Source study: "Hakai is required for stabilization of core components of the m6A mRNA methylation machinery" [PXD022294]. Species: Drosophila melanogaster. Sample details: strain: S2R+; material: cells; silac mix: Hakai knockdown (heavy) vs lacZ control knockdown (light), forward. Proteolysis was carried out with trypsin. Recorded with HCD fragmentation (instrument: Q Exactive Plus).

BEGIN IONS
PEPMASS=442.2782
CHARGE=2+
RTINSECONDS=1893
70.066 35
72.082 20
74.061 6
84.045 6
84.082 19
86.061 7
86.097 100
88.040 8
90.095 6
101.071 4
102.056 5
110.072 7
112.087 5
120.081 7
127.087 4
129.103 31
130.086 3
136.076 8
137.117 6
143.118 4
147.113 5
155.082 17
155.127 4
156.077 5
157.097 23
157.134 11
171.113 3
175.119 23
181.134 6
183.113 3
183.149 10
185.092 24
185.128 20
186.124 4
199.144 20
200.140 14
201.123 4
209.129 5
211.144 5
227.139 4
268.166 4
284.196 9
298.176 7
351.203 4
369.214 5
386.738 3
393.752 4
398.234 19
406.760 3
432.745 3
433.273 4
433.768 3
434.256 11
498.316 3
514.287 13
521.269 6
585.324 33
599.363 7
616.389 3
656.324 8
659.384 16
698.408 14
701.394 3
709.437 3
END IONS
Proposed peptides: {"[Delta:H(2)C(2)]-AGITAIRR": "55%", "none of these": "45%"}
What each peak is: y1 = 175.119, y5 = 616.389, y7 2+ = 393.752, b2 = 155.082, b3 = 268.166, b4 = 369.214, b7 = 709.437, y4-NH3 = 498.316, y5-NH3 = 599.363, b4-H2O = 351.203, a1 = 70.066, a2 = 127.087, precursor-H2O 2+ = 433.273, precursor-NH3 2+ = 433.768, imm. T = 74.061, imm. L/I = 86.097, imm. R-NH3 = 112.087